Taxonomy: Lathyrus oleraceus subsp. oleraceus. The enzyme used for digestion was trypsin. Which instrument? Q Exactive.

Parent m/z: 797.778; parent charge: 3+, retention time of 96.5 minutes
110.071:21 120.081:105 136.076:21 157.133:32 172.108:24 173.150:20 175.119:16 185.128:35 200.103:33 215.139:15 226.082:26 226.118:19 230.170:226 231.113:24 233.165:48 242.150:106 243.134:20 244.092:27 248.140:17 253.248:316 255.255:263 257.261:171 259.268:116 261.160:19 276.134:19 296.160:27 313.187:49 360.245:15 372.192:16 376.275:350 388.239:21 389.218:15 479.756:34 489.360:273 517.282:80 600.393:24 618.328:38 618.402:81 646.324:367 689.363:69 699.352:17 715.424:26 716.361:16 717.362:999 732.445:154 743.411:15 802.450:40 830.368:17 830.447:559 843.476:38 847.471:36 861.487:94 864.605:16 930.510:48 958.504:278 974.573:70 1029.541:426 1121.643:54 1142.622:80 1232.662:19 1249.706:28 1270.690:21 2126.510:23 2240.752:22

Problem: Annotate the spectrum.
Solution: 120.081 imm(F) | 157.133 int AL-CO | 172.108 int QA-CO | 185.128 int AL | 200.103 int QA | 215.139 int LE-CO | 226.082 int EN-H2O | 230.170 intact tag | 233.165 int FL-CO | 242.150 int LQ | 243.134 int LE | 244.092 int EN | 248.140 int QF-CO | 261.160 int FL | 276.134 int QF | 313.187 int ALQ | 360.245 a2 | 376.275 y1 | 388.239 b2 | 389.218 int LQF | 489.360 y2 | 517.282 b3 | 600.393 y3-H2O | 618.328 a4 | 618.402 y3 | 646.324 b4 | 689.363 a5 | 699.352 b5-H2O | 715.424 y4-NH3 | 717.362 b5 | 732.445 y4 | 802.450 a6 | 830.447 b6 | 843.476 y5-H2O | 861.487 y5 | 930.510 a7 | 958.504 b7 | 974.573 y6 | 1029.541 b8 | 1121.643 y7 | 1142.622 b9 | 1232.662 y8-NH3 | 1249.706 y8 | 1270.690 b10

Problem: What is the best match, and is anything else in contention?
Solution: [TMT6plex]-GTEEALQALQFLENELK[TMT6plex]
Match confidence: very strong, 99%

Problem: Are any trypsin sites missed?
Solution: None.

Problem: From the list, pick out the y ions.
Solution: y1, y2, y3, y4, y5, y6, y7 and y8.

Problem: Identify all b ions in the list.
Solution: b2, b3, b4, b5, b6, b7, b8, b9 and b10.

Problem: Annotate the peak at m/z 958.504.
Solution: The peak at m/z 958.504 belongs to b7, i.e. the first 7 residues (GTEEALQ), charge 1+.